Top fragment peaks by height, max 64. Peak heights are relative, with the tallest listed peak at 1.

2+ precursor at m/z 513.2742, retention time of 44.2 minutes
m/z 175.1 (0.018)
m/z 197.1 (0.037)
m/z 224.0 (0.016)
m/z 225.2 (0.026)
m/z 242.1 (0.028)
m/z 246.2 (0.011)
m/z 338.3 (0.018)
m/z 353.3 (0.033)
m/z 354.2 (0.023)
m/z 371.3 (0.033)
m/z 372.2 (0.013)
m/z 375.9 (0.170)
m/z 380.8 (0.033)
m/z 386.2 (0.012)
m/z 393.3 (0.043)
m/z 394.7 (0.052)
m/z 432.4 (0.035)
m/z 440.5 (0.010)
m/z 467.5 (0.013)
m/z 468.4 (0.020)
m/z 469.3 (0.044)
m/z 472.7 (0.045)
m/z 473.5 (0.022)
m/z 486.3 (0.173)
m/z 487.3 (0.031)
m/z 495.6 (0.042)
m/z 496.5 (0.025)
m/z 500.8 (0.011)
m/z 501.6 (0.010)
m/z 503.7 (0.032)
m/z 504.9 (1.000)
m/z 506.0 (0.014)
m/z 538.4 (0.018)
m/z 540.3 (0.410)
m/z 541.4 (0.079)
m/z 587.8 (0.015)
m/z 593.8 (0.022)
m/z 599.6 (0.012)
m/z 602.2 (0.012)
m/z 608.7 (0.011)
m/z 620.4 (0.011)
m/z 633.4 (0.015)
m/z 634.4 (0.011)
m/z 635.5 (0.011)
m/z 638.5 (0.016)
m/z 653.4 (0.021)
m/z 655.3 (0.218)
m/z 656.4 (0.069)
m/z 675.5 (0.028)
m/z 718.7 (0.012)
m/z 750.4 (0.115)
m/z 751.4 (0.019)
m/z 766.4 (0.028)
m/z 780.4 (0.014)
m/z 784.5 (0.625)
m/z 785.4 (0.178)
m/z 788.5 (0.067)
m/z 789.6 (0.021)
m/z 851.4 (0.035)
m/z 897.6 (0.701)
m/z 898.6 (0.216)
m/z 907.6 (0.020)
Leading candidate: KLEDFFAR, probability 0.99
Elemental formula: C48H72N12O13; Calculated monoisotopic mass: 1024.5342 Da; Share of listed intensity explained: 58%; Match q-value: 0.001; Termini: one end was not made by the enzyme; Order not shown by the fragments: F6-A7
Marked peaks: 225.2 b2-NH3, 353.3 b3-H2O, 371.3 b3, 393.3 y3, 468.4 b4-H2O, 469.3 b4-NH3, 486.3 b4, 487.3 b4 iso1, 540.3 y4, 541.4 y4 iso1, 655.3 y5, 656.4 y5 iso1, 766.4 y6-H2O, 784.5 y6, 785.4 y6 iso1, 851.4 b7, 897.6 y7, 898.6 y7 iso1

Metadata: Taxon: Homo sapiens. The sample was digested using trypsin. Acquisition: CID on LTQ Orbitrap. Low-resolution MS/MS; allow 0.5 m/z on fragment masses.